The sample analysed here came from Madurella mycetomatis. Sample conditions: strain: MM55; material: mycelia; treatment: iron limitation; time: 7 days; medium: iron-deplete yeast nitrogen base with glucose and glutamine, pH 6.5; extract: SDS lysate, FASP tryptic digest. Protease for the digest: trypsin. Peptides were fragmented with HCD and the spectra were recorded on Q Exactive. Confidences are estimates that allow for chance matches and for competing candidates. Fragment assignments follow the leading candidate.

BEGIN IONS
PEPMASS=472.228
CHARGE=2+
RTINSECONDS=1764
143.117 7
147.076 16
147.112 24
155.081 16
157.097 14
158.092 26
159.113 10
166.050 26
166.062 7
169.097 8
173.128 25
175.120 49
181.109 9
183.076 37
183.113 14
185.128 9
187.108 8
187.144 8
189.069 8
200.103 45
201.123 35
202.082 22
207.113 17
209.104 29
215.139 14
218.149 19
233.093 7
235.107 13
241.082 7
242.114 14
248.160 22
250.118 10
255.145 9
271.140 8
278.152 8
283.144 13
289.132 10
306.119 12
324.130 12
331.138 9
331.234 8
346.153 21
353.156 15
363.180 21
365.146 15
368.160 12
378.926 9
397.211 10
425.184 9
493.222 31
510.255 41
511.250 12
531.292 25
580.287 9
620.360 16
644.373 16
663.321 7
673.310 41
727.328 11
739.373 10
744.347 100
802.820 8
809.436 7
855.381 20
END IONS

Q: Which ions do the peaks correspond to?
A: 175.12 is y1 | 363.18 is y3 | 510.26 is y4 | 673.31 is y5 | 744.35 is y6 | 200.10 is b2 | 271.14 is b3 | 158.09 is y1-NH3 | 289.13 is y2-NH3 | 346.15 is y3-NH3 | 493.22 is y4-NH3 | 727.33 is y6-NH3 | 855.38 is y7-NH3 | 183.08 is b2-NH3 | 189.07 is internal GM | 207.11 is internal AY-CO | 235.11 is internal AY | 368.16 is internal YFG

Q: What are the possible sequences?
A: AQAYFGMR
ID confidence: almost certain

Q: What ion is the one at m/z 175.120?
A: Peak m/z 175.120 -> y1: the last residue (R), charge 1+.

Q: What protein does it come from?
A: Heat shock protein sti1 (MMYC01_203500, A0A175W6P7), residues 470 to 477.

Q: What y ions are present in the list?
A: y1, y3, y4, y5 and y6.

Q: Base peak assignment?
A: Assignment for m/z 744.347: y6, i.e. the last 6 residues (AYFGMR), charge 1+.